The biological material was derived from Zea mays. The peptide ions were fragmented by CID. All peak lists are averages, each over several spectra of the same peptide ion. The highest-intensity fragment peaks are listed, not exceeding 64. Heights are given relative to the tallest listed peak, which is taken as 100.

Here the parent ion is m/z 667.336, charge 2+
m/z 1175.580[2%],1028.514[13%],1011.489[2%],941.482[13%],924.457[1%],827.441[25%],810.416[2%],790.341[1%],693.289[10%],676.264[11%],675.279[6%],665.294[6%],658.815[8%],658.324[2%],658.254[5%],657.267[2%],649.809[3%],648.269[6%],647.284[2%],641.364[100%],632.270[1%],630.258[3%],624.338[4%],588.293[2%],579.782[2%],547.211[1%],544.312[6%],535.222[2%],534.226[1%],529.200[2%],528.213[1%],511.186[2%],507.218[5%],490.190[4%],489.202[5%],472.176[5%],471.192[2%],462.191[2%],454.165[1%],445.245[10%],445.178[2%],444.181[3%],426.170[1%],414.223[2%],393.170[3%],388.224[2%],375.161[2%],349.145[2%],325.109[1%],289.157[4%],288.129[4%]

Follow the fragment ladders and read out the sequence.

The precursor is at m/z 667.336, its charge is 2+, and its neutral mass is 1332.657 Da.

y series, read from the C-terminus, beginning at water plus a proton (19.018):
y2 289.157: +270.139 = possibly N + R
y3 388.224: +99.067 = V
y4 445.245: +57.021 = G
y5 544.312: +99.067 = V
y6 641.364: +97.052 = P
y7 827.441: +186.077 = W
y8 941.482: +114.041 = N
y9 1028.514: +87.032 = S
y10 1175.580: +147.066 = F
Beyond the last y ion, up to the whole peptide (MH+): 158.08 = possibly A + S, or G + T

b ladder as read from the N-terminus, with a proton (1.007) as the base:
b(n) 393.170: +392.163 = an unassigned stretch
b(n) 507.218: +114.048 = N
b(n) 693.289: +186.071 = W
b(n) 790.341: +97.052 = P

Result: (158.08 Da)FSNWPVGV(270.139 Da), incomplete where a mass is shown.

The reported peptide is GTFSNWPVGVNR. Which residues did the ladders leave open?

GT accounts for the 158.08 gap (calc. 158.069).
NR accounts for the 270.139 gap (calc. 270.144).
The peptide's calculated mass is 1332.657 Da.

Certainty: near certain
Fragment annotation: y2 289.157 | y3 388.224 | y4 445.245 | y5 544.312 | y6 641.364 | y7 827.441 | y7^2+ 414.223 | y8 941.482 | y9 1028.514 | y10 1175.580 | y10^2+ 588.293 | b4 393.170 | b5 507.218 | b6 693.289 | b7 790.341 | y6-NH3 624.338 | y7-NH3 810.416 | y8-NH3 924.457 | y9-NH3 1011.489 | y10-NH3^2+ 579.782 | b3-H2O 288.129 | b4-H2O 375.161 | b5-H2O 489.202 | b5-NH3 490.190 | b6-H2O 675.279 | b6-NH3 676.264 | a6 665.294 | p-H2O^2+ 658.324 | p-NH3^2+ 658.815 | int. FSN 349.145 | int. FSNW 535.222